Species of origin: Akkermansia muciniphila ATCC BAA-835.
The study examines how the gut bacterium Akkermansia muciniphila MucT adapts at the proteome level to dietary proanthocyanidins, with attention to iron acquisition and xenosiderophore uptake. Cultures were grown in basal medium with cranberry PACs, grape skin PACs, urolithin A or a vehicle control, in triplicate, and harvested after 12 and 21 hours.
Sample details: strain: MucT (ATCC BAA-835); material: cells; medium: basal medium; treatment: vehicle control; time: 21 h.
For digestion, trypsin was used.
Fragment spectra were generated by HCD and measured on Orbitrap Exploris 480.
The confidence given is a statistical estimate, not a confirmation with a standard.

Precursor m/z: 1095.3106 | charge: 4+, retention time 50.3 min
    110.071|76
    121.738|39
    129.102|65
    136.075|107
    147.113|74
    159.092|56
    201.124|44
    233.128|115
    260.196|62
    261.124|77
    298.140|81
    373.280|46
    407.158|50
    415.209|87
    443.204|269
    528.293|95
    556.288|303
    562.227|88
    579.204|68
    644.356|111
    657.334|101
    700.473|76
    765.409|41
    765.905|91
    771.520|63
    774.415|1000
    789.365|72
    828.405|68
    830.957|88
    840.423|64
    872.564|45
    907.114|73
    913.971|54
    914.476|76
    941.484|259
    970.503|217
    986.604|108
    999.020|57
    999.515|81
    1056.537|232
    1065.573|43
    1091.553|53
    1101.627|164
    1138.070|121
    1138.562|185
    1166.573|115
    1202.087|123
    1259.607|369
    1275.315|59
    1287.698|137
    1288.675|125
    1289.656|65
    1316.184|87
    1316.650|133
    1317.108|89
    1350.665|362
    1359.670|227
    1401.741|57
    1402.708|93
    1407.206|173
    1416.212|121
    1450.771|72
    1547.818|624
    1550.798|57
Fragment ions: y1 +K at 147.113, y2 +L at 260.196, y3 +I at 373.280, y6 +AQK at 700.473, y7 +A at 771.520, y8 +T at 872.564, y9 +N at 986.604, y10 +D at 1101.627, y11 +W at 1287.698, y11(2+) at 644.356, y12 +Y at 1450.771, y13 +P at 1547.818, y13(2+) at 774.415, y14(2+) +I at 830.957, b4 at 443.204, b5 +I at 556.288, b6 +T at 657.334, b9 +GGG at 828.405, b10 +L at 941.484, b16(2+) at 840.423, b17(2+) +F at 913.971, b18(2+) +L at 970.503, b19(2+) +G at 999.020, b20(2+) +D at 1056.537, b21(2+) +Y at 1138.070, b22(2+) +G at 1166.573, b23(2+) +A at 1202.087, b24(2+) +D at 1259.607, b26(2+) +LS at 1359.670, b27(2+) +I at 1416.212, y1-H2O at 129.102, y13-H2O(2+) at 765.409, y13-NH3(2+) at 765.905, b26-H2O(2+) at 1350.665, b27-H2O(2+) at 1407.206, a4 at 415.209, a5 at 528.293, internal LS at 201.124, internal PY-CO at 233.128, internal PY at 261.124, internal DYGA at 407.158, internal PYWD at 562.227, H immonium at 110.071, Y immonium at 136.075, W immonium at 159.092, b17(2+) 13C at 914.476, b19(2+) 13C at 999.515, b21(2+) 13C at 1138.562
Ranking:
  AYAHITGGGLPENLERFLGDYGADLSIPYWDNTAAQKILK | 0.99
Molecular formula: C200H301N51O60; Calculated mass: 4377.2070 Da; Mass error: +1.4 ppm; Cleavages seen: 26 of 39; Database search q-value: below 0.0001; Taxon: Akkermansia muciniphila; Stretches of unproven order: A1-H4, P11-R16, L25-S26, A35-K37